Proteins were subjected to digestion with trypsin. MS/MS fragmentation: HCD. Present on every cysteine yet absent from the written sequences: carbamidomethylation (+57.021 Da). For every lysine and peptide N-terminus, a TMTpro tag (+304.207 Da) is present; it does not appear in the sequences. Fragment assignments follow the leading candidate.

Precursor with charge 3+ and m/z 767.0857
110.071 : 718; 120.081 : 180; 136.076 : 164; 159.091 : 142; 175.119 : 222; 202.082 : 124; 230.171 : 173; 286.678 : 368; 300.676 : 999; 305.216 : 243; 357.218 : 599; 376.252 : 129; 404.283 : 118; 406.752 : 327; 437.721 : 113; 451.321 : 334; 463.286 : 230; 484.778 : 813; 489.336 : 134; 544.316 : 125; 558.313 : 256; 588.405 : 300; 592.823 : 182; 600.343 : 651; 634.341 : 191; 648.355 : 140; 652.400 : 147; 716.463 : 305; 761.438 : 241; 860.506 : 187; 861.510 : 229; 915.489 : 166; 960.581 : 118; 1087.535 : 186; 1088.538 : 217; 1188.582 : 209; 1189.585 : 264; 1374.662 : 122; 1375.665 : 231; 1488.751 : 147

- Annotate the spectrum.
  b3(2+) 300.676; imm H 110.071; b3 600.343; b4(2+) 357.218; b5(2+) 406.752; y10 M+1 1189.585; tag ion 305.216; b2 463.286; y1 175.119; y9 M+1 1088.538; y10 1188.582; y9 1087.535; y7 915.489; imm W 159.091; y11 1374.662

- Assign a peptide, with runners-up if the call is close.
  GTHIVLWTGDQELELQR
ID confidence: confident, 99%

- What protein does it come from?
  Protein timeless homolog (TIMELESS, Q9UNS1), residues 883 to 899.

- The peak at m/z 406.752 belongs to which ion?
  m/z 406.752 represents b5(2+), namely the first 5 residues (GTHIV), charge 2+.

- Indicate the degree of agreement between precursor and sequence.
  Referenced to the computed m/z of 767.0837, the error is +2.6 ppm.

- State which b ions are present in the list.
  b2, b3, b4 and b5.